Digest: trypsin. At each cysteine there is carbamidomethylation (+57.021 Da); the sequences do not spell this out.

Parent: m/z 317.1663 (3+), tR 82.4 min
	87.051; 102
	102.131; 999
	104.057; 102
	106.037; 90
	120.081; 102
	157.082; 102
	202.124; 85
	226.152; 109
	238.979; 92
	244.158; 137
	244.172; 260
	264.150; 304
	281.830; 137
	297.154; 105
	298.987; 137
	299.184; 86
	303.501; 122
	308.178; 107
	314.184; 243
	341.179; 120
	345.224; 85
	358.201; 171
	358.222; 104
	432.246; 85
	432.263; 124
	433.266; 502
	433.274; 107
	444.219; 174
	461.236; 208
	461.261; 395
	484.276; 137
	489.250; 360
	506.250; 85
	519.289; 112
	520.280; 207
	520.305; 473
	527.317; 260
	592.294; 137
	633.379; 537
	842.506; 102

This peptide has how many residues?
Its length is 8 residues.

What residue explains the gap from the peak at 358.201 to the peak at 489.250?
Gap of 131.049 observed, consistent with residue mass 131.040 for methionine (M).

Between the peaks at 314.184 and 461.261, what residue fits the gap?
The gap equals 147.077 and corresponds to phenylalanine (F), which has a residue mass of 147.068.

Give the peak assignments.
mz,ion
461.261,b4
489.250,y4
244.172,y2
314.184,b3
444.219,b4-NH3
358.201,y3
592.294,b5
341.179,y3-NH3
226.152,y2-H2O
297.154,b3-NH3
120.081,Imm-F

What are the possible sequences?
#1 KGQFMNPK (0.90)

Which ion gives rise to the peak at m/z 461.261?
Ion: b4. m/z: 461.261. Corresponds to the first 4 residues (KGQF), charge 1+.